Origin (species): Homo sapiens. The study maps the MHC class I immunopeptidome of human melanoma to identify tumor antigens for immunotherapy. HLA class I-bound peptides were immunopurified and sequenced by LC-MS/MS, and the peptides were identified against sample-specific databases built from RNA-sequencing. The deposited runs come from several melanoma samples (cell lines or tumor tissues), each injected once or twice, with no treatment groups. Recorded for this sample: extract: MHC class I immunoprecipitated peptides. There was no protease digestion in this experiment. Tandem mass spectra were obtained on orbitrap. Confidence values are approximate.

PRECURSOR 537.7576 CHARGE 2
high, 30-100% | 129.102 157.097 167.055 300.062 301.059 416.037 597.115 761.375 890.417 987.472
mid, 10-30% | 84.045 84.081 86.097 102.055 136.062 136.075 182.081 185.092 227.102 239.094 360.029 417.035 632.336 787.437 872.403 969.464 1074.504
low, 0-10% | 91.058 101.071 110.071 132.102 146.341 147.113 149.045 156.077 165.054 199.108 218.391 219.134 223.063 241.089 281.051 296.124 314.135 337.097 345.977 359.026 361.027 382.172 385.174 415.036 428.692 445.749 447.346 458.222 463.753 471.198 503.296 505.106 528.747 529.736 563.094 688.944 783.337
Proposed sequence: SPEEERQSL (0.99)
PTMs: none | Chemical formula: C43H71N13O19 | Calculated monoisotopic mass: 1073.4989 Da | Error: +1.6 ppm | Explained intensity: 40% | Observed mass: 1073.501 Da | Residues whose order the peaks leave open: R6-Q7
Peaks accounted for:
ion	m/z
y8	987.47
y7	890.42
y6	761.38
a2	157.10
b2	185.09
imm(L/I)	86.10
y5	632.34
precursor	1074.50
y7-H2O	872.40
y8-H2O	969.46
imm(E)	102.06
imm(E-H2O)	84.05
y2	219.13
y1	132.10
y4	503.30
b3	314.14
b7^2	428.69
precursor-H2O^2	528.75
imm(Q)	101.07
b3-H2O	296.12